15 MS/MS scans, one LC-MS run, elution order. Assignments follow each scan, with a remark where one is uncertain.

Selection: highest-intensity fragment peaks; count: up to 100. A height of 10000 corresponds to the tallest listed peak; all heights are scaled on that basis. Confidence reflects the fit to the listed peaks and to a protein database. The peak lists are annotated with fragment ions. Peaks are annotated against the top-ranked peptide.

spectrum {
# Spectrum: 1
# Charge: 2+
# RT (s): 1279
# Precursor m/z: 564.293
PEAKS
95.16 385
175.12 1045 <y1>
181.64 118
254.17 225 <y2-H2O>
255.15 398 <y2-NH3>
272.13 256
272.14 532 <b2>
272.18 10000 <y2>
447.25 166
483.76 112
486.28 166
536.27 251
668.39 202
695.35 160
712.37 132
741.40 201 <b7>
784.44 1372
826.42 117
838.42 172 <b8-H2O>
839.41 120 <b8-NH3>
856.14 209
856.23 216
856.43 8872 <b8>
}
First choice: RDAEGVLDPR
Estimated probability: 85%
Alternative assignments: something else [15%]
Explained intensity: 85% | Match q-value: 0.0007 | Protein match: non-specific serine/threonine protein kinase (At4g02630, O22764) | Residues: 387-396 | Taxon: Arabidopsis thaliana | Termini: one end was not made by the enzyme | Order not fixed by the main ion series: R1-D2, A3-L7

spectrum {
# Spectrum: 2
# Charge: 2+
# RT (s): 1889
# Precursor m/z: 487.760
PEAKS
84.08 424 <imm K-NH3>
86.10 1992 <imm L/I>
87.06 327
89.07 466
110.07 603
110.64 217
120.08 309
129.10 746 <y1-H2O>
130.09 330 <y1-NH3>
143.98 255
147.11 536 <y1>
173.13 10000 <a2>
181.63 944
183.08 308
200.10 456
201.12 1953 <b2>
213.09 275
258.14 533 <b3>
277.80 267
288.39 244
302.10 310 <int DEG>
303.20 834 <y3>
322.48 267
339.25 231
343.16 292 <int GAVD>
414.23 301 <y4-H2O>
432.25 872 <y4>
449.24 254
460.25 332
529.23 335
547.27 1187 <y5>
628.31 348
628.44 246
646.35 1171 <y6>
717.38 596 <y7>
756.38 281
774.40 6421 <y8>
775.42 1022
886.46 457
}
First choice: SLGAVDEGVK
Estimated probability: 99%
Explained intensity: 77% | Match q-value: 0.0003 | Termini: one end was not made by the enzyme | Order not fixed by the main ion series: S1-L2, G8-V9

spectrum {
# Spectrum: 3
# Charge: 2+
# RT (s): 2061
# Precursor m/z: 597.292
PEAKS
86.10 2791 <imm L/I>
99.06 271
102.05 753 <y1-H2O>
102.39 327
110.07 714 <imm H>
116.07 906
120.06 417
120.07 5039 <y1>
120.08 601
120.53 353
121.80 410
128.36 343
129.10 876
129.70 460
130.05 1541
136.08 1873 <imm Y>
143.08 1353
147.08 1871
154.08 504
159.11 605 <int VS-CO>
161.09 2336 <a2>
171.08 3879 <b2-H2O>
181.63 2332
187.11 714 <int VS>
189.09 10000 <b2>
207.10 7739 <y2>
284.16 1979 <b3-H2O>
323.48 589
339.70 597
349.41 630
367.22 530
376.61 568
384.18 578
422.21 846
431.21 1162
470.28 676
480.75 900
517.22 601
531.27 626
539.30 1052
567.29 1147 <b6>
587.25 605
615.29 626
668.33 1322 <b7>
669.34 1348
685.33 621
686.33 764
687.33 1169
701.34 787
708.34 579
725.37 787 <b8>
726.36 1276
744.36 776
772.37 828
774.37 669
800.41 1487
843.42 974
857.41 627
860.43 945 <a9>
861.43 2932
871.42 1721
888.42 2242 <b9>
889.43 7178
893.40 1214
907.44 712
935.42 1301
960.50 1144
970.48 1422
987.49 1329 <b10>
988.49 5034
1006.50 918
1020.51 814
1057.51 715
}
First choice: STLAGHTGYVST
Estimated probability: 99%
Explained intensity: 43% | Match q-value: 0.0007 | Protein match: Small ribosomal subunit protein RACK1z (RACK1A, O24456) | Residues: 188-199 | Taxon: Arabidopsis thaliana | Termini: one end was not made by the enzyme | Order not fixed by the main ion series: S1-T2, L3-H6

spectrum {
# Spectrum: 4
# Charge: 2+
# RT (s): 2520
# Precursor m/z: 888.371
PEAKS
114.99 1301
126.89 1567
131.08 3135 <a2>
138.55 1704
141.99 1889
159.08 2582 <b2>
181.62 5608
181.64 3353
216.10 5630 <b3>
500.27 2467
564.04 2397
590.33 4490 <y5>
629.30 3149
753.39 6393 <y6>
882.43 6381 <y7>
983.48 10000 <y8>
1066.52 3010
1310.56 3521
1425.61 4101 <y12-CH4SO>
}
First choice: SAGADDEM(+15.99)TEYTNSLR
Estimated probability: 90%
Explained intensity: 59% | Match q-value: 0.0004 | Termini: one end was not made by the enzyme | Order not fixed by the main ion series: S1-A2, A4-M8, T12-R16

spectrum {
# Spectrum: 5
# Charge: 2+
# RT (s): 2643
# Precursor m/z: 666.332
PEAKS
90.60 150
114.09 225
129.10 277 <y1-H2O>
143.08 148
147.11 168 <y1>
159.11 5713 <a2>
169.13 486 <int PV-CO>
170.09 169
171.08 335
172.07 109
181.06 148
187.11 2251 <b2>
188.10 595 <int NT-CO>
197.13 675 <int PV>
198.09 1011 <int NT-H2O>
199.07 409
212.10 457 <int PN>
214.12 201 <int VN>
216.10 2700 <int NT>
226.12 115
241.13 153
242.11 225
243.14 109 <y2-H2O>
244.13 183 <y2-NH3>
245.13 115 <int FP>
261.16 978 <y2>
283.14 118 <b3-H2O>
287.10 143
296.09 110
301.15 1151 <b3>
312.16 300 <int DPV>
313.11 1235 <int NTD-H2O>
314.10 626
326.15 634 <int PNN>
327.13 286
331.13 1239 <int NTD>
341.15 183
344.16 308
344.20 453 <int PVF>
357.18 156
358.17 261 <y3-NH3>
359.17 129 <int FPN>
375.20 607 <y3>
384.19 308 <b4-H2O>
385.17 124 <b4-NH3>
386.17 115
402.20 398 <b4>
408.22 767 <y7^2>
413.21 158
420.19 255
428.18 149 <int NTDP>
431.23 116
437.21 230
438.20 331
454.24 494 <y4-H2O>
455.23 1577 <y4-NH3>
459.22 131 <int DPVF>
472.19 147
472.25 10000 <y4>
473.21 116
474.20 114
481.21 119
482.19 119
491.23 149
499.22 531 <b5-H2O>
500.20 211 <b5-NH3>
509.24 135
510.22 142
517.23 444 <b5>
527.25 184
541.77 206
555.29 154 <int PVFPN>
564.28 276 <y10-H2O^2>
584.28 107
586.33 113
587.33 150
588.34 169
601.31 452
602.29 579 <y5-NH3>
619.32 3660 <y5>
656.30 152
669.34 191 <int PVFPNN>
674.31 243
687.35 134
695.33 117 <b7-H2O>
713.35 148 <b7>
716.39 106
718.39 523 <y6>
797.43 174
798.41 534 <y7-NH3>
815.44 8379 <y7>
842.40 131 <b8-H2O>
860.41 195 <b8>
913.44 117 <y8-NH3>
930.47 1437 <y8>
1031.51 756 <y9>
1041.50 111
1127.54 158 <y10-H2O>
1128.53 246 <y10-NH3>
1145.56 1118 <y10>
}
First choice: SVNTDPVFPNNK
Estimated probability: 99%
Explained intensity: 87% | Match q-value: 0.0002 | Termini: one end was not made by the enzyme | Order not fixed by the main ion series: S1-V2

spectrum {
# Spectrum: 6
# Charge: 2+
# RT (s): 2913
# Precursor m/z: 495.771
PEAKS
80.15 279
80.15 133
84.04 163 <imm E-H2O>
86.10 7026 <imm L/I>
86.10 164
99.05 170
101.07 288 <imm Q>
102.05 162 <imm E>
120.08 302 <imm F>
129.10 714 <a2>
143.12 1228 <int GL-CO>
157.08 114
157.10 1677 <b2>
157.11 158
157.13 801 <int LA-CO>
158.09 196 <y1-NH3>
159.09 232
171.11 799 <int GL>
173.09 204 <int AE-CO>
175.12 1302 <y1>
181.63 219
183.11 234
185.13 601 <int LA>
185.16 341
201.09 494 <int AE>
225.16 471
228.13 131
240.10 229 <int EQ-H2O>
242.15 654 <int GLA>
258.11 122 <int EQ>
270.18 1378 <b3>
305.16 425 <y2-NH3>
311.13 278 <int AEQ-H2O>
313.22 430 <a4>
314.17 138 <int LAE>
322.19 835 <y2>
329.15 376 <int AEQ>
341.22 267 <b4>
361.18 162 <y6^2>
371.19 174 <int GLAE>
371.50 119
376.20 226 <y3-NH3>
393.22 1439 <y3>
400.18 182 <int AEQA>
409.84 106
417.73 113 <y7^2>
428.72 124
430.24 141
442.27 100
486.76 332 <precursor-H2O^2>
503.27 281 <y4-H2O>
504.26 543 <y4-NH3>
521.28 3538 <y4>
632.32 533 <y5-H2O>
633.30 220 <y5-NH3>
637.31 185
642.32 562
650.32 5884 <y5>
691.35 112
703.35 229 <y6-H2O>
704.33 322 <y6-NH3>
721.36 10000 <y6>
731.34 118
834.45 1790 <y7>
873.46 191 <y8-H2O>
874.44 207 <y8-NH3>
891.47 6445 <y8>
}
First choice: VGLAEQAFR
Estimated probability: 99%
Explained intensity: 93% | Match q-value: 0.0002 | Termini: one end was not made by the enzyme | Order not fixed by the main ion series: none

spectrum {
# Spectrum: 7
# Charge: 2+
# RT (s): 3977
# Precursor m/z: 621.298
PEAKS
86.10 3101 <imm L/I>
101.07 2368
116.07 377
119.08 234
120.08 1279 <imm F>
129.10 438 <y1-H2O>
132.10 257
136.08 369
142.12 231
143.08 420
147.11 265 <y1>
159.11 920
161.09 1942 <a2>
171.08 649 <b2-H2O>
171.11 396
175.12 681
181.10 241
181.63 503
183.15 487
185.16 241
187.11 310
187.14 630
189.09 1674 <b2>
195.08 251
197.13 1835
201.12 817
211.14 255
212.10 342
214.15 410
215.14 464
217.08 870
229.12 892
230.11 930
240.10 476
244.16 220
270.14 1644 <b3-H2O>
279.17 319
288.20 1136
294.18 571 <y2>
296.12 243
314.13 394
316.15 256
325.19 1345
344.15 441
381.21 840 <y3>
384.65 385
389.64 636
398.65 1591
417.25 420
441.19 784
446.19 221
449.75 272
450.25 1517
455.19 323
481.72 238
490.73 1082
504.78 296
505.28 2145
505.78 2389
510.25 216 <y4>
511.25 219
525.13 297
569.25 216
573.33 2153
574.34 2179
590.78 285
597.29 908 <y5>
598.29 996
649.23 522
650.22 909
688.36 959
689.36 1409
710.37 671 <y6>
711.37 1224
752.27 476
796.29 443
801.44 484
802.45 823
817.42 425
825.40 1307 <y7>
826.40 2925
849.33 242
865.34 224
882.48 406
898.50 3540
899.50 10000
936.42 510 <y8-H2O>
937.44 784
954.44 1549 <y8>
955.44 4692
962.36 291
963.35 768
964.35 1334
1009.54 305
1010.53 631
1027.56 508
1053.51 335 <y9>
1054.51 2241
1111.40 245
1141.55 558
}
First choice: TSVEDLSESFK
Estimated probability: 99%
Explained intensity: 19% | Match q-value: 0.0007 | Termini: one end was not made by the enzyme | Order not fixed by the main ion series: T1-S2

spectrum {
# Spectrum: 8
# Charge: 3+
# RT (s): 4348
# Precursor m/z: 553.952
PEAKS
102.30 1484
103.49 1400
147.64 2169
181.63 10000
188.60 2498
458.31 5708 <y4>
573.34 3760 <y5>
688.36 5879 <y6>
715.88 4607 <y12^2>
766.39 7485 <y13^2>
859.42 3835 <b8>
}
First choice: GATNRPFDLDDAVIR
Estimated probability: 90%
Explained intensity: 64% | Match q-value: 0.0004 | Termini: one end was not made by the enzyme | Order not fixed by the main ion series: G1-A2, N4-D8, A12-R15

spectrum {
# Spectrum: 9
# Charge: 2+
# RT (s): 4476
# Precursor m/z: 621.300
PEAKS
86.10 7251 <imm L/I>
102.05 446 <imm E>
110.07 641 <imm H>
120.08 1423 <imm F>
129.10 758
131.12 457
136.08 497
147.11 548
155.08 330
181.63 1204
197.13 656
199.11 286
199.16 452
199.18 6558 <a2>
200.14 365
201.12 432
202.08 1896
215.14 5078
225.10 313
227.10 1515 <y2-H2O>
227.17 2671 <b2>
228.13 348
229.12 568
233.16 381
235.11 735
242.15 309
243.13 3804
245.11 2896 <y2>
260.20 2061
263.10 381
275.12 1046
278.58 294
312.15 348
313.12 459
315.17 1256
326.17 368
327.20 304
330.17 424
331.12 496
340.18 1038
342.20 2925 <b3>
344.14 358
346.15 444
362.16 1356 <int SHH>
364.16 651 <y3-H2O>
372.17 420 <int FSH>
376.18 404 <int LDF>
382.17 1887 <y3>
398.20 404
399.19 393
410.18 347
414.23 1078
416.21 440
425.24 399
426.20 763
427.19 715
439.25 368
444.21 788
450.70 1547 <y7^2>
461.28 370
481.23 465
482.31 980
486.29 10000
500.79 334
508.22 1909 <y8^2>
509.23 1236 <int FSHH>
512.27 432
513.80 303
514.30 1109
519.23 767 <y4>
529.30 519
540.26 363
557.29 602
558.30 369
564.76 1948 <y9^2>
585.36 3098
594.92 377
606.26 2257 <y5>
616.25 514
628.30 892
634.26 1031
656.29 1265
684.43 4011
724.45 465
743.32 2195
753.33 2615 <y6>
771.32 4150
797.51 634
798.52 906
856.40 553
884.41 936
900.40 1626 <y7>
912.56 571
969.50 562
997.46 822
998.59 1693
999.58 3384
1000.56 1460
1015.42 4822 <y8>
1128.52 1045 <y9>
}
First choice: ILDFFSHHPE
Estimated probability: 99%
Explained intensity: 39% | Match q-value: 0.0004 | Termini: one end was not made by the enzyme | Order not fixed by the main ion series: P9-E10

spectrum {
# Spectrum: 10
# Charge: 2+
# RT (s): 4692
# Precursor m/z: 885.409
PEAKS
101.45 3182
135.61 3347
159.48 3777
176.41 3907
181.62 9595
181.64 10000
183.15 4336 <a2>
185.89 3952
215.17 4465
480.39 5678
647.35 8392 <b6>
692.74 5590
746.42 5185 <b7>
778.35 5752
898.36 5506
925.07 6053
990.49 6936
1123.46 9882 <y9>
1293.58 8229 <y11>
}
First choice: PIEHGIVSNWDDMEK
Estimated probability: 55%
Alternative assignments: something else [45%]

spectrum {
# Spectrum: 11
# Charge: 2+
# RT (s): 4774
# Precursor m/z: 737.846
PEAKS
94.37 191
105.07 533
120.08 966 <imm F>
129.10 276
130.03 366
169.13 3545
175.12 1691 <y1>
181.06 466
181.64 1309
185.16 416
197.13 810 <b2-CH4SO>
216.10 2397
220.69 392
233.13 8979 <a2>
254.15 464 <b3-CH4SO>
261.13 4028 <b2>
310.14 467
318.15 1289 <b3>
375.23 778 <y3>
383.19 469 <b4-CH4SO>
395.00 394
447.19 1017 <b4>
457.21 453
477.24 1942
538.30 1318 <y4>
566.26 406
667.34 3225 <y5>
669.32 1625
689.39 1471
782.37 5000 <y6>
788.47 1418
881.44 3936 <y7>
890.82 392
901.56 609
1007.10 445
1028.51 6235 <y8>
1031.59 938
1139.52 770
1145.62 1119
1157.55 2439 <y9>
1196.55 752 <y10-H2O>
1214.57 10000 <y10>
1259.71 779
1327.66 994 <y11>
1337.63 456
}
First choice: M(+15.99)LGEFVDEYTVR
Estimated probability: 99%
Explained intensity: 70% | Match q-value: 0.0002 | Termini: one end was not made by the enzyme | Order not fixed by the main ion series: T10-V11

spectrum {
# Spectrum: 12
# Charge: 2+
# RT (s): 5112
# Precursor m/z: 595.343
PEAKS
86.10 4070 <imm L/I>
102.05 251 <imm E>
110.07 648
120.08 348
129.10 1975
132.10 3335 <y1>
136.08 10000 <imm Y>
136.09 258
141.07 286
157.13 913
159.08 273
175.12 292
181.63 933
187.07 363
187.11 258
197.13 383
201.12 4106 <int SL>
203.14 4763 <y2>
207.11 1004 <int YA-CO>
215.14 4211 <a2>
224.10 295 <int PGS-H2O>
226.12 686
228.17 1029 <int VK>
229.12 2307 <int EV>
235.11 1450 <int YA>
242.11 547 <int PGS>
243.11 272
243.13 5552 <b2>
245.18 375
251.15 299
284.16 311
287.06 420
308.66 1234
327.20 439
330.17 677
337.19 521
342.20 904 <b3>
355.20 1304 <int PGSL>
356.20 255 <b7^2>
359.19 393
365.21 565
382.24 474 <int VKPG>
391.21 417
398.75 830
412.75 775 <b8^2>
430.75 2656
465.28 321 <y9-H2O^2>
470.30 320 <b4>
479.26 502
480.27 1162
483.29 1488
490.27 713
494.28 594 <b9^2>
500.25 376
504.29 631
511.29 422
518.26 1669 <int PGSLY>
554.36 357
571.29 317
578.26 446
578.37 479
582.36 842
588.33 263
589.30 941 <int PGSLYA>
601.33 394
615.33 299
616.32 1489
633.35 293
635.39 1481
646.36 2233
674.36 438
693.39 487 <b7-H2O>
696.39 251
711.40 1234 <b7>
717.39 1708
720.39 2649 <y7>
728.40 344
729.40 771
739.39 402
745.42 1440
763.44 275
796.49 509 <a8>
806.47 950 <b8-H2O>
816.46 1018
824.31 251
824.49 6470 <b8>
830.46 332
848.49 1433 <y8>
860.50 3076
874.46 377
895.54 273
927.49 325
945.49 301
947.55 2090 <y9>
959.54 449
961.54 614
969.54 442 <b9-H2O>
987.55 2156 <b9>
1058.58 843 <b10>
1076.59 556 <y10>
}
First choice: LEVKPGSLYAL
Estimated probability: 99%
Explained intensity: 62% | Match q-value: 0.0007 | Protein match: F17A17.37 protein (ATHA2-1, Q9SFB1) | Residues: 98-108 | Taxon: Arabidopsis thaliana | Termini: one end was not made by the enzyme | Order not fixed by the main ion series: P5-S7

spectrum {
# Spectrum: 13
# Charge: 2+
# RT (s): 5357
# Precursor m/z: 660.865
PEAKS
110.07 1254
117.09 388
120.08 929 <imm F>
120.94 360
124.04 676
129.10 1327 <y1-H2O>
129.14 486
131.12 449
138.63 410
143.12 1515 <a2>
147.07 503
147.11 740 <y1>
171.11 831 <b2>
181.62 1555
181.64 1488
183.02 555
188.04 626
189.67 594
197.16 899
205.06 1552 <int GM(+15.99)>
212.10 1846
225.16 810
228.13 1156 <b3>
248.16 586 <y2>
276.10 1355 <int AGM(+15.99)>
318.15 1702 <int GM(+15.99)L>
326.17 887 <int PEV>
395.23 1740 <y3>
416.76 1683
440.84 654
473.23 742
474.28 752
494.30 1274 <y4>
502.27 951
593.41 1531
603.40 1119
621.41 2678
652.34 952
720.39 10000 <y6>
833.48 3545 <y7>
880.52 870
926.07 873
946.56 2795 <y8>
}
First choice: VAGM(+15.99)LLPEVFTK
Estimated probability: 99%
Explained intensity: 55% | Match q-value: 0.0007 | Termini: one end was not made by the enzyme | Order not fixed by the main ion series: V1-A2, P7-E8

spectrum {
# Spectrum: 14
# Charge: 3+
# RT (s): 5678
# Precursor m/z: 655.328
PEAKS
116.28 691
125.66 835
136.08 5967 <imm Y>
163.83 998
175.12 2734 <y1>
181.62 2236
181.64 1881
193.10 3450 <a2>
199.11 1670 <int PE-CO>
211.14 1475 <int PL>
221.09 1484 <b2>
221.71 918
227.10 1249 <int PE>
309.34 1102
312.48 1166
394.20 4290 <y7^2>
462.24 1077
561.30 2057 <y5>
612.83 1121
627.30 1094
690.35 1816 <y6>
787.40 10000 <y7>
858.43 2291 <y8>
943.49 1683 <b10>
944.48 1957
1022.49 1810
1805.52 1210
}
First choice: GYSGPLASPLYAPESALDR
Estimated probability: 90%
Explained intensity: 69% | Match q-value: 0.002 | Termini: one end was not made by the enzyme | Order not fixed by the main ion series: G1-Y2, S3-L10, S15-D18

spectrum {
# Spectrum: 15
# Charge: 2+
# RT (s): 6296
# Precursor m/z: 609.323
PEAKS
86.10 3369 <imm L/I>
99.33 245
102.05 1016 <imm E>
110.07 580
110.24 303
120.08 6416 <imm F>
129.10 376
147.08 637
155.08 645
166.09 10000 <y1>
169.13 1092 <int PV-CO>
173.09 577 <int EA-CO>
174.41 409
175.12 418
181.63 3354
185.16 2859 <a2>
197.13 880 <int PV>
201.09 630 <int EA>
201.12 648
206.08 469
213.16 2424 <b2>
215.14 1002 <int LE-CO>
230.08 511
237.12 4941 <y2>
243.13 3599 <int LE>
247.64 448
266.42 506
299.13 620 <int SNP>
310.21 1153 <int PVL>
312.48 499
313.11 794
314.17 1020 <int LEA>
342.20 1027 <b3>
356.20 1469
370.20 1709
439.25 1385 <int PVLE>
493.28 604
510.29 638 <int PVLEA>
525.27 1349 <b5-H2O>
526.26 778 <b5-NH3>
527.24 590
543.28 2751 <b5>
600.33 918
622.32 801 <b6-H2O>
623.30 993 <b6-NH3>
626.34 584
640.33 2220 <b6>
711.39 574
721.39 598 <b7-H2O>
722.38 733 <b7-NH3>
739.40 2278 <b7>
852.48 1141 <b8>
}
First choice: VLESNPVLEAF
Estimated probability: 99%
Explained intensity: 77% | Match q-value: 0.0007 | Termini: one end was not made by the enzyme | Order not fixed by the main ion series: V1-L2, S4-N5

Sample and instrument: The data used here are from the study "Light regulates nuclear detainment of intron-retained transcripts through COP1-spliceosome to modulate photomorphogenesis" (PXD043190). Sample from Arabidopsis thaliana. Sample conditions: genotype: DCS2 overexpression (YFP tag); treatment: immunoprecipitation bait DCS2 (YFP tag). The proteins underwent trypsin digestion. How were the spectra acquired? On Orbitrap Fusion, using HCD.